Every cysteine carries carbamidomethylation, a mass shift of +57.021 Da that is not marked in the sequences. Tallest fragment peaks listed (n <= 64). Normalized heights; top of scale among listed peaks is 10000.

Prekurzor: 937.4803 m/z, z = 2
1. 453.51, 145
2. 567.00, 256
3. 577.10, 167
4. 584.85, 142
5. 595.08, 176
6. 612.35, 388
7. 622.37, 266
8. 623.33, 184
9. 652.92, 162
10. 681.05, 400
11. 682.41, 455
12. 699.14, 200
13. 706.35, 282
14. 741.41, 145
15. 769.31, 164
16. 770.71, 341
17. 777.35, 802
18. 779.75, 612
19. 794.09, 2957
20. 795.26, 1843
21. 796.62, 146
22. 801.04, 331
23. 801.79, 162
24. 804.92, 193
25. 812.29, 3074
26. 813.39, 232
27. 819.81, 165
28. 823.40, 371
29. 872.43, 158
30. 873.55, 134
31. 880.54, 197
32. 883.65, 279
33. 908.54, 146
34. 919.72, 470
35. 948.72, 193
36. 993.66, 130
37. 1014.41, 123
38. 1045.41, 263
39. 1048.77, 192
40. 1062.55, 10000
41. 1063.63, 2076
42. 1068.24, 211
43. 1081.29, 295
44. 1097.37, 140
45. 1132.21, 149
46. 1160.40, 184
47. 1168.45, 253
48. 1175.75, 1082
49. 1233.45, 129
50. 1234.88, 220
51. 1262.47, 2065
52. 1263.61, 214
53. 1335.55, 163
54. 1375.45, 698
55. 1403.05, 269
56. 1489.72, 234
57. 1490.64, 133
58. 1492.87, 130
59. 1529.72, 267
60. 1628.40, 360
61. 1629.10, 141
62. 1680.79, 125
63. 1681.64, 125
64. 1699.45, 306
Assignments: 1062.55 y10, 812.29 b8, 794.09 b8-H2O, 1063.63 y10 isotope, 1262.47 y12, 1175.75 y11, 1375.45 y13, 682.41 b7-NH3, 681.05 b7-H2O, 612.35 b6, 1081.29 b11, 706.35 y6, 1529.72 b15, 1045.41 y10-NH3, 1168.45 b12, 1489.72 y14, 813.39 b8 isotope, 1263.61 y12 isotope, 1490.64 y14 isotope
Matches: {"AAEINLSLPGDSFDVVAR": "99%"}
Chemical formula: C82H132N22O28
Calculated mass: 1872.9581 Da
Mass error: -6.5 ppm
Share of listed intensity explained: 69%
Backbone bonds with an ion: 8 of 17
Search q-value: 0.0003
Protein match: Peroxidase (prx55, Q7X8H7)
Organism: Oryza sativa
Order not fixed by the main ion series: A1-I4, P9-D11, F13-V15, V16-R18

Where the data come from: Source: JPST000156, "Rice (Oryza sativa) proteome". Sample from Oryza sativa. Recorded for this sample: material: undifferentiated cultured cells; extract: tryptic digest; fraction: IEF fraction 1. enzyme=trypsin. MS instrument: LTQ Orbitrap. MS2 resolution: low (0.5 m/z tolerance).